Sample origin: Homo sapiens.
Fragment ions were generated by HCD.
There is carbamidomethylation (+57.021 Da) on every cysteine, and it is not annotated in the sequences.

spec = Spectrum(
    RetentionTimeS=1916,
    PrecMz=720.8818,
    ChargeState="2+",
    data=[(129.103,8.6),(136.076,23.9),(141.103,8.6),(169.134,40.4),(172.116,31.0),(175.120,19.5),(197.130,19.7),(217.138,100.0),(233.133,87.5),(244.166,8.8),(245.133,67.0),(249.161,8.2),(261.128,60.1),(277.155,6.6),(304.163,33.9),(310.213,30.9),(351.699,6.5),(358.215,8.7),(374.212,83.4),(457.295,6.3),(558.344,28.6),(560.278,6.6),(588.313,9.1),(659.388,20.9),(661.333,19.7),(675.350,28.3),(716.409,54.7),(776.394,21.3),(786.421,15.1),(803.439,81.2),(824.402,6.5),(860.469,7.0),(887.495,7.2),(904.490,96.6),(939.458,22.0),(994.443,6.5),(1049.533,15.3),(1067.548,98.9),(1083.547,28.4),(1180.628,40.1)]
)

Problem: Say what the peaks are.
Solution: y2 = 244.166; y4 = 457.295; y5 = 558.344; y6 = 659.388; y7 = 716.409; y8 = 803.439; y9 = 904.490; y10 = 1067.548; y11 = 1180.628; b2 = 261.128; b3 = 374.212; y1-H2O = 129.103; y8-NH3 = 786.421; y10-H2O = 1049.533; b2-CH4SO = 197.130; b3-CH4SO = 310.213; a2 = 233.133; internal IY-CO = 249.161; internal IY = 277.155; Y immonium = 136.076

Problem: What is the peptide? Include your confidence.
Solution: M(ox)IIYTSGTTGRPK, probability 0.99

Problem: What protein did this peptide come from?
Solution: Malonate--CoA ligase ACSF3, mitochondrial (ACSF3, Q4G176), residues 198 to 210.

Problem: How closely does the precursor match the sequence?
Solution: m/z (calc) = 720.8794; error = +3.3 ppm.

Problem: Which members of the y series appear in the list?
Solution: y2, y4, y5, y6, y7, y8, y9, y10 and y11.